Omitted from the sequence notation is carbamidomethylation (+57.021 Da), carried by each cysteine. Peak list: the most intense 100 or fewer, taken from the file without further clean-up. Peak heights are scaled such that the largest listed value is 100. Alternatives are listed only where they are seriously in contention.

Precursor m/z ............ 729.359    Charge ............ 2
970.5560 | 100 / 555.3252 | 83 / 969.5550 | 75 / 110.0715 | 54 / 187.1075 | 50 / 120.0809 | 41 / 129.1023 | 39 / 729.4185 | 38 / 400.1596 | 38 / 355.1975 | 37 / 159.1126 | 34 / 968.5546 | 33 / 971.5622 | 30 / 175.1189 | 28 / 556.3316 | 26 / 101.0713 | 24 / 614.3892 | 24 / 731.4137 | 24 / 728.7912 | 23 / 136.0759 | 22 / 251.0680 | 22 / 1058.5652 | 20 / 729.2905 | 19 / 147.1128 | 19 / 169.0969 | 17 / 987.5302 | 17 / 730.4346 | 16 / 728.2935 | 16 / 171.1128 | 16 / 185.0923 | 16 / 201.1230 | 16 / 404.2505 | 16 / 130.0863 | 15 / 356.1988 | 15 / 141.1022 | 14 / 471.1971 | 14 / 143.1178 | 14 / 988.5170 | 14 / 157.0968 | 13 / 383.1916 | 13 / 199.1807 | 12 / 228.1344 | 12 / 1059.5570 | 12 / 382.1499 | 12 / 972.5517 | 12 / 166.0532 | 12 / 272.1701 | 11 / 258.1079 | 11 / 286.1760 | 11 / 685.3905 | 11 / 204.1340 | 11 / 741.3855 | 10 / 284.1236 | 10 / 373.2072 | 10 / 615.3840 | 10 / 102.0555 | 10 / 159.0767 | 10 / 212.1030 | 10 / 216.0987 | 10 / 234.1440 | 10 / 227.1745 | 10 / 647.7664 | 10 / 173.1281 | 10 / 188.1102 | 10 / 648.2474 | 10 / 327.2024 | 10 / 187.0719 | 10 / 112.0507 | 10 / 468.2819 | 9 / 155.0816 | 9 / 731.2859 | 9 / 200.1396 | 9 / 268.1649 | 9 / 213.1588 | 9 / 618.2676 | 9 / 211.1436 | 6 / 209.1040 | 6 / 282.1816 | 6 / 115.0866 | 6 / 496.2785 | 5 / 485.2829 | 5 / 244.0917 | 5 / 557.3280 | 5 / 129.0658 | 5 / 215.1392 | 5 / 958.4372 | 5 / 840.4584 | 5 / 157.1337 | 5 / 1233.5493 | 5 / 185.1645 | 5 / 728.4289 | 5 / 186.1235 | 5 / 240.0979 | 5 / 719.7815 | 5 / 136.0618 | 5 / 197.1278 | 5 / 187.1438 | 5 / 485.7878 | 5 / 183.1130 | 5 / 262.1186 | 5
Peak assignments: imm(H) (110.0715); imm(F) (120.0809); y1+ (175.1189); y2+ (272.1701); ADP internal (284.1236); b3-H2O+ (382.1499); VADP internal (383.1916); b3+ (400.1596); b4+ (471.1971); y5+ (555.3252); y5+ iso1 (556.3316); b5+ (618.2676); y7+ (741.3855); y8+ (840.4584); y9+ (987.5302); y10+ (1058.5652)
Interpretation: DFHAFVADPSVPR
Est. probability: 99%
Not ruled out: nothing close
Mods: none | Molecular formula: C67H96N18O19 | Calculated monoisotopic mass: 1456.7099 Da | Matched intensity: 24% | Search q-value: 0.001 | Species: Chlorella vulgaris | Order not fixed by the main ion series: D1-H3, A7-D8, P9-V11

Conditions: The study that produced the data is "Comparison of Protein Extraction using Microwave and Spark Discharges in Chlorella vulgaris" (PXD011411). Source organism: Chlorella vulgaris. Sample details: material: whole cells; treatment: spark discharge; extract: pellet; time: directly processed. Proteolytic enzyme: trypsin. How were the spectra acquired? On Q Exactive, using HCD.